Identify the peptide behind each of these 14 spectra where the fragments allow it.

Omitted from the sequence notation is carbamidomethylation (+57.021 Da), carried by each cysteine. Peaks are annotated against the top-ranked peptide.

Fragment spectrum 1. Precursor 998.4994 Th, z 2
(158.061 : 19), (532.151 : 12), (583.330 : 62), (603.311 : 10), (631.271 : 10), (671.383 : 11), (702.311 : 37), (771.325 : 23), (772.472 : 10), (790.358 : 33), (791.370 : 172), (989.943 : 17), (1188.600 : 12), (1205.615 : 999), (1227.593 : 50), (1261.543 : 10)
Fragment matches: 791.370 (y6); 1205.615 (b12); 603.311 (b12(2+)); 1188.600 (b12-17)
Proposed peptide: QEQVTAAVAHAVEQQMQK
Estimated confidence: low, 60%
Next best: another sequence or form (low, 40%)
Observed mass: 1994.984 Da

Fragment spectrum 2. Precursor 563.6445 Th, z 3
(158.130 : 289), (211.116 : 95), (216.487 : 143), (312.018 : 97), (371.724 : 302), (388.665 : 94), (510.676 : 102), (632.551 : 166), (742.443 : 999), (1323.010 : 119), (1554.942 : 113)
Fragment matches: 742.443 (y8); 371.724 (y8(2+))
Proposed peptide: MLWFQGAIPAAIATAK
Estimated confidence: low, 60%
Next best: another sequence or form (low, 40%)
Observed mass: 1687.912 Da

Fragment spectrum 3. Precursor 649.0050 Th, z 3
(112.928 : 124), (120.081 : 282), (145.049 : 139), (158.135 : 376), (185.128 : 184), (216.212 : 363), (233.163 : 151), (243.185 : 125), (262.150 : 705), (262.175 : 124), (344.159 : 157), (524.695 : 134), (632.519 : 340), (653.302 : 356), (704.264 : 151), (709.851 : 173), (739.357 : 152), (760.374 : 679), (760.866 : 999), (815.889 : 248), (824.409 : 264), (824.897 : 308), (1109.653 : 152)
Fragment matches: 262.150 (y2); 653.302 (y11(2+)); 709.851 (y12(2+)); 760.374 (y13(2+)); 824.409 (y14(2+)); 185.128 (b2); 815.889 (y14-17(2+))
Proposed peptide: LAIQTISDNLDLRDDSR
Estimated confidence: fairly high, 90%
Next best: n/a
PTMs: none
Bonds covered: 6 of 16
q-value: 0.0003
Observed mass: 1943.993 Da

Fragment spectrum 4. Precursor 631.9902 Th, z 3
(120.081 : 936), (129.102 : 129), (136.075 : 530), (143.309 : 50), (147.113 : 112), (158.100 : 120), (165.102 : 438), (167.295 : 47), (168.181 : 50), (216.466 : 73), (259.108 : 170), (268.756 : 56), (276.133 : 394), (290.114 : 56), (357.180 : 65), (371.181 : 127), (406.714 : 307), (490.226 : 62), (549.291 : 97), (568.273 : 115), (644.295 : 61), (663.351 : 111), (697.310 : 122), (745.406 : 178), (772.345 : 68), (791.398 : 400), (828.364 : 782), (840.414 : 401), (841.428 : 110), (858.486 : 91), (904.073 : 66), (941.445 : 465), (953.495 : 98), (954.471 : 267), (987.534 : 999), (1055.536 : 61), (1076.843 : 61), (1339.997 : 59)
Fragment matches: 147.113 (y1); 828.364 (y6); 941.445 (y7); 644.295 (b6); 371.181 (b7(2+)); 840.414 (b8); 953.495 (b9); 129.102 (y1-18); 697.310 (y5-17); 136.075 (imm Y)
Proposed peptide: VDREGSPVLLNCLMYK
Estimated confidence: fairly high, 90%
Next best: n/a
PTMs: only the fixed ones
Bonds covered: 6 of 15
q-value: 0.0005
Observed mass: 1892.949 Da

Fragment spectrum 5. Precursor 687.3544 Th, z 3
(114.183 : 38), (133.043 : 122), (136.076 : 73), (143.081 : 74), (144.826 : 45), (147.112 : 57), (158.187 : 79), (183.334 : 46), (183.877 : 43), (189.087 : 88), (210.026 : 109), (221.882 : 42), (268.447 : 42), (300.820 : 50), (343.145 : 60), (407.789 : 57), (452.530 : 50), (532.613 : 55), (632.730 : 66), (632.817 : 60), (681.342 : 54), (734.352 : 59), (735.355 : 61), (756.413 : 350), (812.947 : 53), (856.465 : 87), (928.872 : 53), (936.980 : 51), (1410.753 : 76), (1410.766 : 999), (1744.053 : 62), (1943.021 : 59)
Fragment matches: 147.112 (y1); 1410.766 (y13); 756.413 (y14(2+)); 812.947 (y15(2+)); 856.465 (y16(2+)); 189.087 (b2); 681.342 (parent-18(3+)); 143.081 (internal AA); 133.043 (imm C(cam))
Proposed peptide: STCSLTPALAAHFSENLIK
Estimated confidence: fairly high, 90%
Next best: n/a
PTMs: only the fixed ones
Bonds covered: 6 of 18
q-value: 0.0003
Observed mass: 2059.041 Da

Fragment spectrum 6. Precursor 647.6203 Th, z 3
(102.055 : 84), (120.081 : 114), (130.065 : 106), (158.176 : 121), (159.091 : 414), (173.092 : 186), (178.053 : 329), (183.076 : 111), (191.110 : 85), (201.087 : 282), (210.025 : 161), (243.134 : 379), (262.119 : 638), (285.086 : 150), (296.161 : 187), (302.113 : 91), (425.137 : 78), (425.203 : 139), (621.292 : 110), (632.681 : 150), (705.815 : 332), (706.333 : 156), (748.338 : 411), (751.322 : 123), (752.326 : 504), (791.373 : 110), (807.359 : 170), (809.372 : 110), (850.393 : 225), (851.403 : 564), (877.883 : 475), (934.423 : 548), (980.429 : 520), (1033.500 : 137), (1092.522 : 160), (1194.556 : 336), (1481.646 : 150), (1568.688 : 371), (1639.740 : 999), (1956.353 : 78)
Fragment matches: 1194.556 (y9); 705.815 (y11(2+)); 1481.646 (y12); 1568.688 (y13); 1639.740 (y14); 877.883 (y15(2+)); 302.113 (b2); 102.055 (imm E); 159.091 (imm W)
Proposed peptide: WDASASEPEYMEDVRR
Estimated confidence: fairly high, 90%
Next best: n/a
PTMs: none
Bonds covered: 6 of 15
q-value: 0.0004
Observed mass: 1939.839 Da

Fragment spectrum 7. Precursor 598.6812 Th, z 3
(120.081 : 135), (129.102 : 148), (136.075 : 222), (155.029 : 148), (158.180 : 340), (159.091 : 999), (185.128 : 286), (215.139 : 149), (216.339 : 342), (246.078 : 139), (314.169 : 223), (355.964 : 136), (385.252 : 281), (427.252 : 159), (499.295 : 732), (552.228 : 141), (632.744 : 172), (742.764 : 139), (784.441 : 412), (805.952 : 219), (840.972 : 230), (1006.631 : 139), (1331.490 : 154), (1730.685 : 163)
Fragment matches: 385.252 (y3); 499.295 (y4); 784.441 (y6); 840.972 (y14(2+)); 185.128 (b2); 314.169 (b3); 427.252 (b4); 159.091 (imm W)
Proposed peptide: IAEIIKNDLWVNPLR
Estimated confidence: high, 99%
Next best: n/a
PTMs: none
Bonds covered: 7 of 14
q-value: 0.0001
Observed mass: 1793.022 Da

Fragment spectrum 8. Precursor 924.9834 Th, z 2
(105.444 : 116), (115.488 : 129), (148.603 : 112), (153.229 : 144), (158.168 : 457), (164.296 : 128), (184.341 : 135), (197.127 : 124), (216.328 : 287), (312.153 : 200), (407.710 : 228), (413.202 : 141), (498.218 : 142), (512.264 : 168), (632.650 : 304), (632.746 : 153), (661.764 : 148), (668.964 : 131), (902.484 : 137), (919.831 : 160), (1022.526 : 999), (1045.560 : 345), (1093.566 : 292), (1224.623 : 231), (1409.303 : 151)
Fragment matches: 1022.526 (y9); 1093.566 (y10); 1224.623 (y11); 413.202 (b4); 512.264 (b5); 312.153 (internal DPV)
Proposed peptide: SIDPVLMAPTCVFLASK
Estimated confidence: fairly high, 90%
Next best: n/a
PTMs: only the fixed ones
Bonds covered: 5 of 16
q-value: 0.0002
Observed mass: 1847.952 Da

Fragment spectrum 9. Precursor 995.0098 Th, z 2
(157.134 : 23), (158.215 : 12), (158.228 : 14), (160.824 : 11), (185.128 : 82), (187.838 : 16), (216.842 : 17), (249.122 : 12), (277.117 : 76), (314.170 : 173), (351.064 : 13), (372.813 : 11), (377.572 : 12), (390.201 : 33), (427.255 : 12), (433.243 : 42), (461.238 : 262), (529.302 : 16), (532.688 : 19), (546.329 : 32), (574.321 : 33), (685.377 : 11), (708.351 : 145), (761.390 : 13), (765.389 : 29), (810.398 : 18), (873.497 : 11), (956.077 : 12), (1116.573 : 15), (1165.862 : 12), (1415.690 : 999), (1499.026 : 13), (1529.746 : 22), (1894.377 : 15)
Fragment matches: 761.390 (y6); 1116.573 (y9); 1415.690 (y12); 708.351 (y12(2+)); 185.128 (b2); 314.170 (b3); 461.238 (b4); 574.321 (b5); 157.134 (a2); 433.243 (a4); 546.329 (a5); 249.122 (internal EF-28); 277.117 (internal EF); 390.201 (internal LEF)
Proposed peptide: ALEFIPSDQQVINEMVR
Estimated confidence: fairly high, 90%
Next best: n/a
PTMs: none
Bonds covered: 6 of 16
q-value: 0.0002
Observed mass: 1988.005 Da

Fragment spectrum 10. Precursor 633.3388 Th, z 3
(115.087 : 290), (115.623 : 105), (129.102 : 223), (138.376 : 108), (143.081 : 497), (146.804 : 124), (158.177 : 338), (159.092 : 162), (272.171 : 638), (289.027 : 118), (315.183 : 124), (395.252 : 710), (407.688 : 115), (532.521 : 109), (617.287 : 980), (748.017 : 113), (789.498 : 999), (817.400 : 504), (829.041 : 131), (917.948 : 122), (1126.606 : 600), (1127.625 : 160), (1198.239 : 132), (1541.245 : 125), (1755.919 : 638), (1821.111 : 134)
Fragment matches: 272.171 (y2); 617.287 (y5); 817.400 (y7); 1126.606 (y10); 1755.919 (y15); 143.081 (b2); 115.087 (a2); 315.183 (internal WK); 159.092 (imm W)
Proposed peptide: AASDIWKPVLSIDTEPR
Estimated confidence: fairly high, 90%
Next best: n/a
PTMs: none
Bonds covered: 5 of 16
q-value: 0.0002
Observed mass: 1896.995 Da

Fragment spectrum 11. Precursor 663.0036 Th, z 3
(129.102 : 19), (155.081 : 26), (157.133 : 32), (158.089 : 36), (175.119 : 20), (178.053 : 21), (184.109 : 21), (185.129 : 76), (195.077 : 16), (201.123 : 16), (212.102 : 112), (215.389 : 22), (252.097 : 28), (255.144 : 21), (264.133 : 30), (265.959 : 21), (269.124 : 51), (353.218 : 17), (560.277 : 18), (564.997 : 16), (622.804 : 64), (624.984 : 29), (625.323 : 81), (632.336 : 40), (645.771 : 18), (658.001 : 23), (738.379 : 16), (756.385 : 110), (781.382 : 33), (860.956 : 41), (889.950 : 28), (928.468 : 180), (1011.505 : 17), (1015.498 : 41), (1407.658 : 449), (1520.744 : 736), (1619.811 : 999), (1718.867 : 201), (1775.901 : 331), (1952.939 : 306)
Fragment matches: 175.119 (y1); 622.804 (y10(2+)); 1407.658 (y11); 1520.744 (y12); 1619.811 (y13); 1718.867 (y14); 1775.901 (y15); 212.102 (b2); 269.124 (b3); 255.144 (y2-17); 928.468 (y16-17(2+)); 195.077 (b2-17); 252.097 (b3-17); 184.109 (a2); 155.081 (internal PG); 353.218 (internal PGVV)
Proposed peptide: NPGVVIYVNSRPCCVPR
Estimated confidence: fairly high, 90%
Next best: n/a
PTMs: only the fixed ones
Bonds covered: 7 of 16
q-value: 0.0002
Observed mass: 1985.989 Da

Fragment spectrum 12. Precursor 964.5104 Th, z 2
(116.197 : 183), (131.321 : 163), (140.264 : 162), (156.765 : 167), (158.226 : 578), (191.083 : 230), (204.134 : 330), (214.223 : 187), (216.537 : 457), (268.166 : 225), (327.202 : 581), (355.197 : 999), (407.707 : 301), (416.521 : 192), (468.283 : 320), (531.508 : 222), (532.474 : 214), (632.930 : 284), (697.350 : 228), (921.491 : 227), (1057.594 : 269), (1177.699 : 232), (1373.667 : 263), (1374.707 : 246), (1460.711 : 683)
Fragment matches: 204.134 (y2); 1057.594 (y10); 355.197 (b4); 468.283 (b5); 327.202 (a4); 268.166 (internal PGL)
Proposed peptide: SPGLLSSDNPQLSALLMGK
Estimated confidence: low, 60%
Next best: another sequence or form (low, 40%)
Observed mass: 1927.006 Da

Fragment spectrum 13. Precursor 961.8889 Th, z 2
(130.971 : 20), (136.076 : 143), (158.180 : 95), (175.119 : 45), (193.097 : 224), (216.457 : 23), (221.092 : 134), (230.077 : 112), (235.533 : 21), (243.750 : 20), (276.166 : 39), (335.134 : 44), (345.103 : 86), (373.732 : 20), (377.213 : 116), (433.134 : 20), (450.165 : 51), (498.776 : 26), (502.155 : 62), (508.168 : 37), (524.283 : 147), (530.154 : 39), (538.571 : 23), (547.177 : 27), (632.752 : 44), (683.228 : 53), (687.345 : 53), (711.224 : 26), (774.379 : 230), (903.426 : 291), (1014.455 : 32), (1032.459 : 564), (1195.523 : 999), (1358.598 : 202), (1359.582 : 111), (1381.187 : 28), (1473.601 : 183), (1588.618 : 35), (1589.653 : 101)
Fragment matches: 175.119 (y1); 276.166 (y2); 377.213 (y3); 524.283 (y4); 687.345 (y5); 774.379 (y6); 903.426 (y7); 1032.459 (y8); 1195.523 (y9); 1358.598 (y10); 1473.601 (y11); 1588.618 (y12); 221.092 (b2); 335.134 (b3); 450.165 (b4); 1014.455 (y8-18); 433.134 (b4-17); 547.177 (b5-18); 711.224 (b6-17); 193.097 (a2); 230.077 (internal ND); 345.103 (internal NDD); 508.168 (internal YNDD); 136.076 (imm Y)
Proposed peptide: GYNDDYYEESYFTTR
Estimated confidence: high, 99%
Next best: n/a
PTMs: none
Bonds covered: 13 of 14
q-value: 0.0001
Observed mass: 1921.763 Da

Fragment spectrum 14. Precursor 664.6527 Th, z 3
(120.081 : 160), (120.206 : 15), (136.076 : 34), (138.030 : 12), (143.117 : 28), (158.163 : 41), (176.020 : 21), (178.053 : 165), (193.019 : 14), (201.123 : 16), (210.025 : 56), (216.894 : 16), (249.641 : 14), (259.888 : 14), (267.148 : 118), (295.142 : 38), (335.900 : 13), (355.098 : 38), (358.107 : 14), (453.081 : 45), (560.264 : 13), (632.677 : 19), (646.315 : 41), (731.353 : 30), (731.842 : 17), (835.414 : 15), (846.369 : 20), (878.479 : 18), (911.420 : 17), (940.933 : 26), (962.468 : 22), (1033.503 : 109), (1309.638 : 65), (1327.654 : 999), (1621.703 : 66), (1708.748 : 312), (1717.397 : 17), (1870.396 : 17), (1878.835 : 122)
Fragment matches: 878.479 (y7); 731.353 (y12(2+)); 1621.703 (y13); 1708.748 (y14); 911.420 (y15(2+)); 1878.835 (y16); 846.369 (y14-17(2+)); 143.117 (a2)
Proposed peptide: LGLSCANCHTTTTTLWR
Estimated confidence: fairly high, 90%
Next best: n/a
PTMs: only the fixed ones
Bonds covered: 6 of 16
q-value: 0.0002
Observed mass: 1990.936 Da

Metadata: The origin of the sample is Homo sapiens. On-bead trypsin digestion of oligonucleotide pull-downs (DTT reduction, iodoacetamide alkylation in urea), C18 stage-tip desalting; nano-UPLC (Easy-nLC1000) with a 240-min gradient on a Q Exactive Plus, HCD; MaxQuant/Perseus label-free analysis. The protein sample was treated with trypsin for digestion. Fragment peaks have been charge-reduced to 1+ wherever their charge could be determined.